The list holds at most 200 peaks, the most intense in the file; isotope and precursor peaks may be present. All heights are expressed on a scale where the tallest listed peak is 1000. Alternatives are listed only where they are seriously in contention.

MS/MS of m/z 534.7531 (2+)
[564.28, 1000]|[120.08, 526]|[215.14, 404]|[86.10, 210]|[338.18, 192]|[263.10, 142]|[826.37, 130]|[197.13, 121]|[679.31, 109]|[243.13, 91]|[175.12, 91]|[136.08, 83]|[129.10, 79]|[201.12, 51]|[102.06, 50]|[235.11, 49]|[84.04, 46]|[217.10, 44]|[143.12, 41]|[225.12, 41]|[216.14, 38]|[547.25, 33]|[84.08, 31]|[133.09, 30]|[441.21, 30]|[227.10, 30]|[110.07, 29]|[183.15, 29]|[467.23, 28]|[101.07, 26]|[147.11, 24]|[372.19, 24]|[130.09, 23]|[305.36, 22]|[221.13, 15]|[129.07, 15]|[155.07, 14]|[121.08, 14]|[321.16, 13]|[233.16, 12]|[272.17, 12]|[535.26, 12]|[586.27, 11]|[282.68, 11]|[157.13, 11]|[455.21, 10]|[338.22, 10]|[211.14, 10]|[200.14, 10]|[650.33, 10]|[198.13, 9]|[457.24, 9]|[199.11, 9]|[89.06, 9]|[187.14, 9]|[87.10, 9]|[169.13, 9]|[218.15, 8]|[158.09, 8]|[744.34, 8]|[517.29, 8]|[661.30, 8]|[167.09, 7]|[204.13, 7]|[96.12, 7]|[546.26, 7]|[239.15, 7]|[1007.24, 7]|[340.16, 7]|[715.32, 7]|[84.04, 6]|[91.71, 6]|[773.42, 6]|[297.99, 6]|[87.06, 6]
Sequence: ELFDPEYR
Confidence: 99%
Explained intensity: 79%; Taxon: Verticillium dahliae; Measured neutral mass: 1067.492 Da; Residues the ladder does not order: E1-L2
Labelled peaks: 175.12: y1, 338.18: y2, 467.23: y3, 564.28: y4, 679.31: y5, 340.16: y5 2+, 826.37: y6, 243.13: b2, 158.09: y1-NH3, 321.16: y2-NH3, 547.25: y4-NH3, 661.30: y5-H2O, 225.12: b2-H2O, 372.19: b3-H2O, 102.06: a1, 215.14: a2, 227.10: int PE, 235.11: int FD-CO, 263.10: int FD, 84.04: imm. E-H2O, 86.10: imm. L/I, 120.08: imm. F, 136.08: imm. Y, 87.10: imm. L/I isotope, 121.08: imm. F isotope, 216.14: a2 isotope

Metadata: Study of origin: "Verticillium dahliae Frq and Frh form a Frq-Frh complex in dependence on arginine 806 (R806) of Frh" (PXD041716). The sample derives from Verticillium dahliae JR2. Sample details: strain: JR2; material: mycelium; medium: simulated xylem medium; time: 2 days; extract: GFP pull-down eluate. Digestion: trypsin. Acquired on Q Exactive HF. The peak lists were processed by MaxQuant, which moves fragments of known charge to their 1+ m/z.